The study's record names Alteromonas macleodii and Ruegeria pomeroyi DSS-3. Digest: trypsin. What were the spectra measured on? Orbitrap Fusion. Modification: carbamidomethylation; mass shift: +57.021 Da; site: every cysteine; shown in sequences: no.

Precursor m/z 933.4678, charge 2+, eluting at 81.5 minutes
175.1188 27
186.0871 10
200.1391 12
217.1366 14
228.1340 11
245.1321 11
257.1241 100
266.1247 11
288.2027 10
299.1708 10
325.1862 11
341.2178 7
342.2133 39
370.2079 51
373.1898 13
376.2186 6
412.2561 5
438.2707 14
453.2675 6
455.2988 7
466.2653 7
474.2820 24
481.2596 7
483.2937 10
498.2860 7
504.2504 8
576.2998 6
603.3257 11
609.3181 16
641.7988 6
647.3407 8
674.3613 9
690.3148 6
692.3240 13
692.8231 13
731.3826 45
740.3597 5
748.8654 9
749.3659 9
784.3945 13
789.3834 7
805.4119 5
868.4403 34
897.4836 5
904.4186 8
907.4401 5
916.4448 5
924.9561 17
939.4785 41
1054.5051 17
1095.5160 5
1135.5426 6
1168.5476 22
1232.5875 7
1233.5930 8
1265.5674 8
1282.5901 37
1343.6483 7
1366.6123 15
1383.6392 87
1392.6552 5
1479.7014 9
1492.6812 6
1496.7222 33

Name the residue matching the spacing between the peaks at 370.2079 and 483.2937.
It works out to 113.0858, which fits leucine or isoleucine (L/I) (residue mass 113.0841).

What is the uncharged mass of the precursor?
Multiplying (m/z − 1.00728) by 2 gives a neutral mass of 1864.921 Da.

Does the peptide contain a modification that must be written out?
The answer is no.

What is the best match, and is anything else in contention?
AANLLTNNDAHGAEWIR, probability 0.99

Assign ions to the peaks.
175.1188 y1
288.2027 y2
474.2820 y3
603.3257 y4
674.3613 y5
731.3826 y6
868.4403 y7
939.4785 y8
1054.5051 y9
1168.5476 y10
1282.5901 y11
641.7988 y11(2+)
1383.6392 y12
692.3240 y12(2+)
1496.7222 y13
748.8654 y13(2+)
805.4119 y14(2+)
257.1241 b3
370.2079 b4
483.2937 b5
1135.5426 b11
1392.6552 b14
1265.5674 y11-17
1366.6123 y12-17
1479.7014 y13-17
466.2653 b5-17
342.2133 a4
455.2988 a5
924.9561 precursor-17(2+)
186.0871 internal AN
200.1391 internal NL-28
228.1340 internal NL
266.1247 internal AHG
299.1708 internal ANL
341.2178 internal NLL
412.2561 internal ANLL
692.8231 y12(2+) 13C
749.3659 y13(2+) 13C
Probable co-eluting peptide: IMVHQPSGGYQGQASDIMIHAAETQK (3+), giving b2 245.1321, y3 376.2186, b4 481.2596, y5 576.2998, b5 609.3181, y7 784.3945, y8 897.4836, b9 907.4401